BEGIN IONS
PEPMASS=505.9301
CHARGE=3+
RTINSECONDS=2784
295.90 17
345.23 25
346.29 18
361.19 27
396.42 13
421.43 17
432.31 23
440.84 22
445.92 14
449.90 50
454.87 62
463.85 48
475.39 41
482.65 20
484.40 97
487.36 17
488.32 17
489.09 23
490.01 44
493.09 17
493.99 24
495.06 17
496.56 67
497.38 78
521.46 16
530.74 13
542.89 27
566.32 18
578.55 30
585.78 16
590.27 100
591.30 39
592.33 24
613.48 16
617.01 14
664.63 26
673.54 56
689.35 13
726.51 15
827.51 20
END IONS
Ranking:
1. GLLTHGFTVDENGR: secure
Modified residues: none | Molecular formula: C65H102N20O22 | Intensity explained: 40% | Backbone bonds with an ion: 8 of 13 | Observed mass: 1514.768 Da | Order taken from the database: G1-L2, H5-F7, N12-R14
Peaks accounted for:
* 295.90 = y5^2+
* 345.23 = y6^2+
* 454.87 = b9-H2O^2+
* 463.85 = b9^2+
* 475.39 = y4
* 521.46 = b10^2+
* 566.32 = y10^2+
* 585.78 = b11^2+
* 590.27 = y5
* 591.30 = y5 13C
* 617.01 = y11^2+
* 673.54 = y12^2+
* 689.35 = y6
* 726.51 = b7
* 827.51 = b8

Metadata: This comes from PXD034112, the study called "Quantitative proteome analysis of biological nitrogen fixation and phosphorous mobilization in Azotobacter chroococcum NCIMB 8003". Sample details: organism: Azotobacter chroococcum; strain: NCIMB 8003; material: cells. The proteins had been digested by trypsin. MS/MS on Orbitrap Fusion, fragmentation by CID. Fragment masses are of low resolution, good to about 0.5 m/z.